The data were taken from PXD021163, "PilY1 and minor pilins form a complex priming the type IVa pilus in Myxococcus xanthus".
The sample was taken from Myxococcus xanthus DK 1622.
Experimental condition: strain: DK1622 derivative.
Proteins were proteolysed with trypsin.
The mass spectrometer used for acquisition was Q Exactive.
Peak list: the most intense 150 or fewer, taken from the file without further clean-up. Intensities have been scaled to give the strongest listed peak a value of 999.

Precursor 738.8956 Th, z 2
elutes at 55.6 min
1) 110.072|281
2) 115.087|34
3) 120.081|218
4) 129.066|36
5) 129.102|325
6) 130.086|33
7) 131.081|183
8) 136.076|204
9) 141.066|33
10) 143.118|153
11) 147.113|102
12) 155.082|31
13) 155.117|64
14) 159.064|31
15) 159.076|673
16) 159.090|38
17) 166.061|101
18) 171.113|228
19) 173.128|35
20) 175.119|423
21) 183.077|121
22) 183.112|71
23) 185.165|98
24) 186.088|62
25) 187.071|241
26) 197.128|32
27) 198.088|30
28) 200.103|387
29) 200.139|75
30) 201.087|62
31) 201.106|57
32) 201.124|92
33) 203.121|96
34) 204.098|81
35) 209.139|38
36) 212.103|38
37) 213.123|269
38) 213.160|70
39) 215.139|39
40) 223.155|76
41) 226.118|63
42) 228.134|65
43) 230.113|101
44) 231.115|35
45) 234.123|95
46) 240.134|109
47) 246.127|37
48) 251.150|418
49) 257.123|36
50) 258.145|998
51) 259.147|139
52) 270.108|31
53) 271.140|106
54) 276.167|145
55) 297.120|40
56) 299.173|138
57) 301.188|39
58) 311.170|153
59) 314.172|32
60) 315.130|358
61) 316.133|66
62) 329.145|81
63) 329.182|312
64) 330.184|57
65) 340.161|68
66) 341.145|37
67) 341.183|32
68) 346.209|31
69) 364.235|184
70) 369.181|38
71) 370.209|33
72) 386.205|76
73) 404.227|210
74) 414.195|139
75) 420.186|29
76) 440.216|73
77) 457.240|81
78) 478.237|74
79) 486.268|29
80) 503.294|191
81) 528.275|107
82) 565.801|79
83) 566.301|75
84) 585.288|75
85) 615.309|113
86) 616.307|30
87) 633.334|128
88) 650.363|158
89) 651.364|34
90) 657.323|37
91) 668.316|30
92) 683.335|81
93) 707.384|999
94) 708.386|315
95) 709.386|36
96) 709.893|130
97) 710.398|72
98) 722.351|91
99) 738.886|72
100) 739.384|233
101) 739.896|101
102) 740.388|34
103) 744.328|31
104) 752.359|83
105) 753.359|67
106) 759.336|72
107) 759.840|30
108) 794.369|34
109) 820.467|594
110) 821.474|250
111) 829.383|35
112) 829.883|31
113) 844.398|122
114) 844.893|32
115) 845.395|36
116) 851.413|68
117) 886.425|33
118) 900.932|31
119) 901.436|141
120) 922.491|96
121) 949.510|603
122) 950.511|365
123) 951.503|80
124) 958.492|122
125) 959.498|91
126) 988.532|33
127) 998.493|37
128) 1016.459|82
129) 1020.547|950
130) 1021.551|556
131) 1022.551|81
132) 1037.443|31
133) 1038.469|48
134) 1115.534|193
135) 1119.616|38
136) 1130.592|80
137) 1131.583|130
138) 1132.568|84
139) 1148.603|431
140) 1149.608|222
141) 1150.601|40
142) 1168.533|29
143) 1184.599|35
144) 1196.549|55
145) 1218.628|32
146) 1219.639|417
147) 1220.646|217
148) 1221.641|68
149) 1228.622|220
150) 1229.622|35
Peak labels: 175.119 = y1 +R, 276.167 = y2 +T, 404.227 = y3 +Q, 503.294 = y4 +V, 650.363 = y5 +F, 707.384 = y6 +G, 820.467 = y7 +L, 949.510 = y8 +E, 1020.547 = y9 +A, 1148.603 = y10 +Q, 1219.639 = y11 +A, 159.076 = b2 +SA, 258.145 = b3 +V, 329.182 = b4 +A, 457.240 = b5 +Q, 528.275 = b6 +A, 657.323 = b7 +E, 486.268 = y4-NH3, 633.334 = y5-NH3, 1130.592 = y10-H2O, 1131.583 = y10-NH3, 565.801 = y10-H2O++, 141.066 = b2-H2O, 240.134 = b3-H2O, 311.170 = b4-H2O, 440.216 = b5-NH3, 1184.599 = b12-NH3, 131.081 = a2, 301.188 = a4, 143.118 = internal-AV-CO, 171.113 = internal-AV, 183.077 = internal-AE-H2O, 200.103 = internal-AQ, 200.139 = internal-VQ-CO, 201.087 = internal-AE, 212.103 = internal-QT-H2O, 228.134 = internal-VQ, 230.113 = internal-QT, 271.140 = internal-AQA, 299.173 = internal-VAQ, 314.172 = internal-AEL, 329.145 = internal-QAE, 370.209 = internal-AVAQ, 120.081 = imm F, 201.106 = internal-AQ 13C, 231.115 = internal-QT 13C, 259.147 = b3 13C, 330.184 = b4 13C, 566.301 = y10-H2O++ 13C, 651.364 = y5 13C, 708.386 = y6 13C, 709.386 = y6 13C2, 821.474 = y7 13C, 950.511 = y8 13C, 1021.551 = y9 13C, 1022.551 = y9 13C2, 1149.608 = y10 13C, 1220.646 = y11 13C, 1221.641 = y11 13C2
First choice: SAVAQAELGFVQTR
Reliability: 99%
PTMs: none
Chemical formula: C64H105N19O21
Error: +2.3 ppm
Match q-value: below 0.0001
Protein match: ATPase, AAA family (MXAN_3195, Q1D7H7)